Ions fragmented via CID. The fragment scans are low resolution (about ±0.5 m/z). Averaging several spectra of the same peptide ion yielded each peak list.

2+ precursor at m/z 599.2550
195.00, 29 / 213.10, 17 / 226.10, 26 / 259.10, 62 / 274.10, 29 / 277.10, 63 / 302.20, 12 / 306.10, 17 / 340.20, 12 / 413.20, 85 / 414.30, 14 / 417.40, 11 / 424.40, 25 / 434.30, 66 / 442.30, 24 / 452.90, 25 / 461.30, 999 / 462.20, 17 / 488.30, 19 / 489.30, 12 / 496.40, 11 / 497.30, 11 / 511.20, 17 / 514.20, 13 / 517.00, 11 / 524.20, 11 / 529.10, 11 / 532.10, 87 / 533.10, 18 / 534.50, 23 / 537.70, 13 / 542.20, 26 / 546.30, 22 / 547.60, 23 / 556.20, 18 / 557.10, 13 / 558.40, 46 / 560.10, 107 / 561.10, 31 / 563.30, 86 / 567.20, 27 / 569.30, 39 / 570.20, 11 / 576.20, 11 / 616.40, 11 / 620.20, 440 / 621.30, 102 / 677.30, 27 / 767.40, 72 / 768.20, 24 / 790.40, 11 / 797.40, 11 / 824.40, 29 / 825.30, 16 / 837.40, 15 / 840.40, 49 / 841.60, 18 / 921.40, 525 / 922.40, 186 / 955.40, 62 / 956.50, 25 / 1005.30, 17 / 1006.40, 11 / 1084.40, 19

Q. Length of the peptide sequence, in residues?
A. It contains 10 residues.

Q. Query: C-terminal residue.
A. Arginine, R.

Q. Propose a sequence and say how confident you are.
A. EM(ox)PGFGEQMR, 99%

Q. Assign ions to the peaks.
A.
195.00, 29 ? / 213.10, 17 ? / 226.10, 26 ? / 259.10, 62 b2-H2O+ / 274.10, 29 ? / 277.10, 63 b2+ / 302.20, 12 ? / 306.10, 17 ? / 340.20, 12 ? / 413.20, 85 b4-H2O+ / 414.30, 14 b4-H2O+ M+1 / 417.40, 11 ? / 424.40, 25 ? / 434.30, 66 y3+ / 442.30, 24 ? / 452.90, 25 ? / 461.30, 999 y8++ / 462.20, 17 ? / 488.30, 19 ? / 489.30, 12 ? / 496.40, 11 ? / 497.30, 11 ? / 511.20, 17 ? / 514.20, 13 ? / 517.00, 11 ? / 524.20, 11 ? / 529.10, 11 ? / 532.10, 87 ? / 533.10, 18 ? / 534.50, 23 ? / 537.70, 13 ? / 542.20, 26 ? / 546.30, 22 y4-NH3+ / 547.60, 23 ? / 556.20, 18 ? / 557.10, 13 ? / 558.40, 46 ? / 560.10, 107 b5-H2O+ / 561.10, 31 b5-H2O+ M+1 / 563.30, 86 y4+ / 567.20, 27 ? / 569.30, 39 ? / 570.20, 11 ? / 576.20, 11 ? / 616.40, 11 ? / 620.20, 440 y5+ / 621.30, 102 y5+ M+1 / 677.30, 27 ? / 767.40, 72 y6+ / 768.20, 24 ? / 790.40, 11 ? / 797.40, 11 ? / 824.40, 29 y7+ / 825.30, 16 y7+ M+1 / 837.40, 15 ? / 840.40, 49 ? / 841.60, 18 ? / 921.40, 525 y8+ / 922.40, 186 y8+ M+1 / 955.40, 62 ? / 956.50, 25 ? / 1005.30, 17 ? / 1006.40, 11 ? / 1084.40, 19 ?

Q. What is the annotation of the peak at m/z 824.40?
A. The peak at m/z 824.40 belongs to y7+, i.e. the last 7 residues (GFGEQMR), charge 1+.

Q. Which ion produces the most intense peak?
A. The m/z 461.30 peak is y8++, meaning the last 8 residues (PGFGEQMR), charge 2+.

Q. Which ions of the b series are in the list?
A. b2.